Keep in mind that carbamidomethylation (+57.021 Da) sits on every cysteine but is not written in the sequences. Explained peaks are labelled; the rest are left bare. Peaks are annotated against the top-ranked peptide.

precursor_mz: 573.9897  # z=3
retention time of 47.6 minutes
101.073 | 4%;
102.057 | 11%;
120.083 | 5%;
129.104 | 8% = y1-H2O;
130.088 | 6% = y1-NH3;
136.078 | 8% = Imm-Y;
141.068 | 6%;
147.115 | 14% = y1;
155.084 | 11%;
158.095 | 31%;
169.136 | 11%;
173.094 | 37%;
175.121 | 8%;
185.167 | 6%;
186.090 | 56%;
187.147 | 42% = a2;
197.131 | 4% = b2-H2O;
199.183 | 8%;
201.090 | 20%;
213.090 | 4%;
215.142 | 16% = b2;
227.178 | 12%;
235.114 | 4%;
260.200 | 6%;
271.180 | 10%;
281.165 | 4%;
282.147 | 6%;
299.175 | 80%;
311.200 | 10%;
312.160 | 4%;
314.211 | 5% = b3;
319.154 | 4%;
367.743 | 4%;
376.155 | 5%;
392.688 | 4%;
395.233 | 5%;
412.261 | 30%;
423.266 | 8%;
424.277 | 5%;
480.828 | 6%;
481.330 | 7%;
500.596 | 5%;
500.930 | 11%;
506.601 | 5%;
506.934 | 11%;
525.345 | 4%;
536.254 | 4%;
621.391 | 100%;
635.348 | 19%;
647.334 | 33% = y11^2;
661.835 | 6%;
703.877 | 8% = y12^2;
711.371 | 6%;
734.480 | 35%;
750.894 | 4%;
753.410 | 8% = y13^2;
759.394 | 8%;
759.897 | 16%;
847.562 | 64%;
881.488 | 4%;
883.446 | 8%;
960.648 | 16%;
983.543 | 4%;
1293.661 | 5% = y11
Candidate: TIVLPYNIADRDTTK, 90%
Formula: C76H126N20O25
Bonds covered: 4 of 14
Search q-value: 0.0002
Observed mass: 1718.947 Da
Residues the ladder does not order: T1-I2, P5-T14

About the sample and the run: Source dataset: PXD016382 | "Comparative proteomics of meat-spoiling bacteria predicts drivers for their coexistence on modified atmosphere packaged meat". The digesting enzyme was trypsin. Peptides were fragmented with HCD and the spectra were recorded on Q Exactive HF-X.